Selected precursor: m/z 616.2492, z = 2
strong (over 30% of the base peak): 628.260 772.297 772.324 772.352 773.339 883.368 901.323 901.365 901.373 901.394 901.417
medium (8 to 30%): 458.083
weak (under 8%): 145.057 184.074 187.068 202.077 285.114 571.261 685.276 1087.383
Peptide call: SGGEESGGGGFM(diox)K [very likely, 85%]; else none of these [long shot, 15%]
PTMs: dioxidation on M12; Elemental formula: C48H74N14O22S; Mass error: +1.3 ppm; Explained intensity: 47%; Bond coverage: 7 of 12; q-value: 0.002; From protein: Uncharacterized protein (QYE76_051397, A0AAD8SRT2)
What each peak is: 145.06 [b2]; 184.07 [b3-H2O]; 202.08 [b3]; 571.26 [y5]; 628.26 [y6]; 685.28 [y7]; 772.32 [y8]; 773.34 [y8 iso1]; 883.37 [y9-H2O]; 901.37 [y9]; 1087.38 [y11]

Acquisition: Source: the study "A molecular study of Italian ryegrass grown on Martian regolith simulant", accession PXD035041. The analysed material came from Lolium multiflorum. The sample: material: root. Protein cleavage by trypsin. Measurements were performed with TripleTOF 6600 as the instrument.